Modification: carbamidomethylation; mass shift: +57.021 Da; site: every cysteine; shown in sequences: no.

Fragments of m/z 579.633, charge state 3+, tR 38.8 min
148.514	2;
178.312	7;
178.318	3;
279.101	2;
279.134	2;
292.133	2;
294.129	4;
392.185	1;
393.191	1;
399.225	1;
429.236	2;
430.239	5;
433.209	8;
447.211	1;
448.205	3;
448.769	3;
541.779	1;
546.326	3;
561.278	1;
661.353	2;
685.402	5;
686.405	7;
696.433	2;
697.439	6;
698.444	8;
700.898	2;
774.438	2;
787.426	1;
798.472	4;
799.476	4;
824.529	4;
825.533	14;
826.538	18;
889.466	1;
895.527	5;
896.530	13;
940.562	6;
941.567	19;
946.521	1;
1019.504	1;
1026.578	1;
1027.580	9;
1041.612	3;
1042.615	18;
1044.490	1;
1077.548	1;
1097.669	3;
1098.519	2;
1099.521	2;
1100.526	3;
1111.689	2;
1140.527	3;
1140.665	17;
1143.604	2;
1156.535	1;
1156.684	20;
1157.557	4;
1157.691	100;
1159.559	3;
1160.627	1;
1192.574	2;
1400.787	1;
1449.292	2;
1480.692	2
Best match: IKSAEDLDKLRNDGY
How sure: fairly confident
Monoisotopic mass: 1735.8741 Da; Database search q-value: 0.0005; Stretches of unproven order: I1-E5, K9-N12, D13-Y15
Ions assigned:
148.514	2 <unknown>;
178.312	7 <unknown>;
178.318	3 <unknown>;
279.101	2 <unknown>;
279.134	2 <unknown>;
292.133	2 <unknown>;
294.129	4 <unknown>;
392.185	1 <unknown>;
393.191	1 <unknown>;
399.225	1 <unknown>;
429.236	2 <unknown>;
430.239	5 <unknown>;
433.209	8 <unknown>;
447.211	1 <unknown>;
448.205	3 <unknown>;
448.769	3 <unknown>;
541.779	1 <unknown>;
546.326	3 <c5>;
561.278	1 <unknown>;
661.353	2 <c6>;
685.402	5 <unknown>;
686.405	7 <unknown>;
696.433	2 <unknown>;
697.439	6 <unknown>;
698.444	8 <unknown>;
700.898	2 <c12++>;
774.438	2 <c7>;
787.426	1 <unknown>;
798.472	4 <unknown>;
799.476	4 <unknown>;
824.529	4 <unknown>;
825.533	14 <unknown>;
826.538	18 <unknown>;
889.466	1 <c8>;
895.527	5 <unknown>;
896.530	13 <unknown>;
940.562	6 <unknown>;
941.567	19 <unknown>;
946.521	1 <unknown>;
1019.504	1 <unknown>;
1026.578	1 <unknown>;
1027.580	9 <unknown>;
1041.612	3 <unknown>;
1042.615	18 <unknown>;
1044.490	1 <unknown>;
1077.548	1 <z9>;
1097.669	3 <unknown>;
1098.519	2 <unknown>;
1099.521	2 <unknown>;
1100.526	3 <unknown>;
1111.689	2 <unknown>;
1140.527	3 <unknown>;
1140.665	17 <unknown>;
1143.604	2 <unknown>;
1156.535	1 <unknown>;
1156.684	20 <unknown>;
1157.557	4 <unknown>;
1157.691	100 <unknown>;
1159.559	3 <unknown>;
1160.627	1 <unknown>;
1192.574	2 <z10>;
1400.787	1 <c12>;
1449.292	2 <unknown>;
1480.692	2 <z13+H>

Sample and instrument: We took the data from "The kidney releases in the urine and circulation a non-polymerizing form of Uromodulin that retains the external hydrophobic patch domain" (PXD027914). The sample under study is from Homo sapiens. Recorded for this sample: method: Orbitrap Fusion Lumos, chymotrypsin digest, EThcD. The sample was digested using chymotrypsin. Acquired with EThcD fragmentation.